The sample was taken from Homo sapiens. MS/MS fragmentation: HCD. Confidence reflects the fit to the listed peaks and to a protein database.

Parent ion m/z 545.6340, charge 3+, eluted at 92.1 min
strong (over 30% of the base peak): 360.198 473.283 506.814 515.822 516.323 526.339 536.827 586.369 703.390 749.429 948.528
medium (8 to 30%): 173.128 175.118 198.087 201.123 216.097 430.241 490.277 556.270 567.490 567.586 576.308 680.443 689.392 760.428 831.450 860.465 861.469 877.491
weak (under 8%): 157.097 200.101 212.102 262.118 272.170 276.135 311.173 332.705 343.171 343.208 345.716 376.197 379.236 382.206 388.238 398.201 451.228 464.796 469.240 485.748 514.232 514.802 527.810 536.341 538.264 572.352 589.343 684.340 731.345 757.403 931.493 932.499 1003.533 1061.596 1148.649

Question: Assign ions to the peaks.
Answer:
175.118 y1+
360.198 y3+
473.283 y4+
586.369 y5+
749.429 y6+
877.491 y7+
948.528 y8+
1061.596 y9+
1148.649 y10+
216.097 b3+
343.171 y3-NH3+
860.465 y7-NH3+
931.493 y8-NH3+
198.087 b3-H2O+
469.240 b6-H2O+
556.270 b7-H2O+

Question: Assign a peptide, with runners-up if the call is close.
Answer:
1. GSAASISLAQYLINAR (99%)

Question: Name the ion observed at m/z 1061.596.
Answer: The ion y9+ accounts for m/z 1061.596: the last 9 residues (LAQYLINAR), charge 1+.

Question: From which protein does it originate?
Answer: Poly(rC)-binding protein 1 (PCBP1, Q15365), residues 331 to 346.

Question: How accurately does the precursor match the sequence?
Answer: The error is +0.9 ppm relative to the theoretical m/z of 545.6335.

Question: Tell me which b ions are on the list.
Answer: b3.